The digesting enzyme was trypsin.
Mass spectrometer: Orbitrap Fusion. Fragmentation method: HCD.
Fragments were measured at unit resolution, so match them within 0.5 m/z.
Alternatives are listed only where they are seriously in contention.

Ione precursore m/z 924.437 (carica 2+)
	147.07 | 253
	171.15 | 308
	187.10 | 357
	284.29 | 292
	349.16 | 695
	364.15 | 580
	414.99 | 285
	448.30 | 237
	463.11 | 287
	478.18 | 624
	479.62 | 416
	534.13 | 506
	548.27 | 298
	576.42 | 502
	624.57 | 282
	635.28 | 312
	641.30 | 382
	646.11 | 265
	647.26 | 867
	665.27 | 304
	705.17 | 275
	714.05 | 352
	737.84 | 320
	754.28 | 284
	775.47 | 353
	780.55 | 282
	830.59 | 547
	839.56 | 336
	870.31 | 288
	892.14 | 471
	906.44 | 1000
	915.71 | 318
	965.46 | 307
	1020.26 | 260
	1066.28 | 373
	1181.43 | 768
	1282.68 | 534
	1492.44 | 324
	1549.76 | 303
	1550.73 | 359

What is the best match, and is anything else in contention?
VAQGPLTDTEMEQAETK [99%]

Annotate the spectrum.
y1 at 147.07, b2 at 171.15, y4 at 448.30, y9++ at 534.13, b6-H2O at 548.27, y5 at 576.42, y6 at 705.17, y14++ at 775.47, y15++ at 839.56, parent-H2O++ at 915.71, y8 at 965.46, y9 at 1066.28, y10 at 1181.43, y11 at 1282.68, y13 at 1492.44, y14 at 1549.76, y14 isotope at 1550.73

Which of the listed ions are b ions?
b2.